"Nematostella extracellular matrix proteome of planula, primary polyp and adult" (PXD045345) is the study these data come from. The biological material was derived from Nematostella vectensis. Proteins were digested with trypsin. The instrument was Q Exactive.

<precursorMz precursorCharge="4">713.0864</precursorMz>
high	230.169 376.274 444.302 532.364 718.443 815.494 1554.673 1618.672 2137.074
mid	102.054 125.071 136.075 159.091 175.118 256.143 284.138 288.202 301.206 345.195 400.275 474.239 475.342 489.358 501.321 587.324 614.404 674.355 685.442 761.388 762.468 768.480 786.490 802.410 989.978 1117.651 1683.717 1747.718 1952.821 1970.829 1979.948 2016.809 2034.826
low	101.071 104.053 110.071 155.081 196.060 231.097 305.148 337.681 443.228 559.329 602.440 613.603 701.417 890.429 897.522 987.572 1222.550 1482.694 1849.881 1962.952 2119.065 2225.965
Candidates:
- (tmt)-DEISQTM(ox)QSSLDEATDPWGVK(tmt) + a calcium ion in place of two protons (+37.947 Da) (site open): strong
Protein match: Band 7 domain-containing protein (NEMVEDRAFT_v1g164373, A7RZ15)
Residues: 167-187
Taxon: Nematostella vectensis
Neutral mass: 2848.316 Da
Peak assignments: {"y1": 376.274, "y2": 475.342, "y3": 532.364, "y4": 718.443, "y5": 815.494, "b1": 345.195, "b2": 474.239, "b3": 587.324, "b4": 674.355, "b5": 802.410, "b12": 1618.672, "b13": 1747.718, "b16": 2034.826, "y4-NH3": 701.417, "b12-CH4SO": 1554.673, "b13-CH4SO": 1683.717, "b16-CH4SO": 1970.829, "b16-H2O": 2016.809, "a3": 559.329, "internal-PW-CO": 256.143, "internal-PW": 284.138, "Imm-Q": 101.071, "Imm-E": 102.054, "Imm-M": 104.053, "Imm-W": 159.091, "intact tag": 230.169}